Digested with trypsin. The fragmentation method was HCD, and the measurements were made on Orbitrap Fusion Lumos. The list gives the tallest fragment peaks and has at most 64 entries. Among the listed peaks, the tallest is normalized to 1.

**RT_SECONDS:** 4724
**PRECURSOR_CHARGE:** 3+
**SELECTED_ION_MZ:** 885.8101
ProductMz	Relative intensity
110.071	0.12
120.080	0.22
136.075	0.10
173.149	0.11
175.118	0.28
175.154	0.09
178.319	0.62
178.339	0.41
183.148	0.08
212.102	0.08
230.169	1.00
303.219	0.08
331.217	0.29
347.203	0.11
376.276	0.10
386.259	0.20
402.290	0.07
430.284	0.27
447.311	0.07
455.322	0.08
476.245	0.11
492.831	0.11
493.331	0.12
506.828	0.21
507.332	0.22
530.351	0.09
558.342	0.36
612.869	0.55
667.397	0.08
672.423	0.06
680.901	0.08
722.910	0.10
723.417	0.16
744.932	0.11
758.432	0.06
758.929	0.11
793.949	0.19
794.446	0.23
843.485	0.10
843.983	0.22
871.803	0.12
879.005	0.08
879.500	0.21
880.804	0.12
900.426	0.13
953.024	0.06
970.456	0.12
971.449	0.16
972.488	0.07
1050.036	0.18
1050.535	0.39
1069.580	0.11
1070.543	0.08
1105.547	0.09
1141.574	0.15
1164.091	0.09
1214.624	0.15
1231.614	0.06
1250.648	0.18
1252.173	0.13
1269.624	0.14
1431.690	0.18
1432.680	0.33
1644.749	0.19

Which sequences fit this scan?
{"[TMT6plex]-TVQPK[TMT6plex]PDYGAAVAFFEETAR": "very strong, 99%"}

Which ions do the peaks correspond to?
120.080 imm(F)
136.075 imm(Y)
175.118 y1
230.169 intact tag
303.219 a1
331.217 b1
347.203 y3
402.290 a2
430.284 b2
476.245 y4
506.828 b5^2
507.332 b5^2 iso1
530.351 a3
558.342 b3
612.869 b7^2
667.397 internal PK[TMT6plex]PD
722.910 b9^2
723.417 b9^2 iso1
758.432 b10^2
758.929 b10^2 iso1
793.949 b11^2
794.446 b11^2 iso1
843.485 b12^2
879.005 b13^2
970.456 y8
1431.690 y13

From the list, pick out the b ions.
b1, b2, b3, b5, b7, b9, b10, b11, b12 and b13.

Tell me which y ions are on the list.
y1, y3, y4, y8 and y13.

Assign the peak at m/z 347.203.
m/z 347.203 corresponds to y3, i.e. the last 3 residues (TAR), charge 1+.